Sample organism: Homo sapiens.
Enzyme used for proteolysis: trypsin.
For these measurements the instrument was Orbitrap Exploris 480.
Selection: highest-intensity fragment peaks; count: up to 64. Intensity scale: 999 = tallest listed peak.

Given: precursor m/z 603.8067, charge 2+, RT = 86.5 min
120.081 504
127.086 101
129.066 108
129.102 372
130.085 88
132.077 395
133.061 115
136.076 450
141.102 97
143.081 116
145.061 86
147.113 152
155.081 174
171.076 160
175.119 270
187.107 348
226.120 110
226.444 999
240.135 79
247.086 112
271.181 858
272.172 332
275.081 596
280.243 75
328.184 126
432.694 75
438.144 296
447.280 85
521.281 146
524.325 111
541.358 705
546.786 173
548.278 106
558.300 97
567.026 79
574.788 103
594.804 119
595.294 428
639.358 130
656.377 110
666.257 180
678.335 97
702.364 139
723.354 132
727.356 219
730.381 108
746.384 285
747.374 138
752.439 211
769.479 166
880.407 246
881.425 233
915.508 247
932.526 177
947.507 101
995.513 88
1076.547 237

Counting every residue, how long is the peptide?
9 amino acid residues.

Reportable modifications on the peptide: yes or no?
Yes (carbamidomethylation on C2).

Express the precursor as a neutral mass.
The neutral mass is 1205.599 Da, from (m/z − 1.00728) × 2.

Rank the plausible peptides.
NC(+57.02)YLDIRPR
ID confidence: secure, 99%

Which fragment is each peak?
y4(2+) 271.18; y4 541.36; b2 275.08; Y immonium 136.08; p-NH3(2+) 595.29; y2 272.17; b3 438.14; y1 175.12; y7-NH3 915.51; y6-NH3 752.44; b5 666.26; y7 932.53; y8(2+) 546.79; y5-NH3 639.36; p-H2O(2+) 594.80; a2 247.09; y4-NH3 524.33; y5 656.38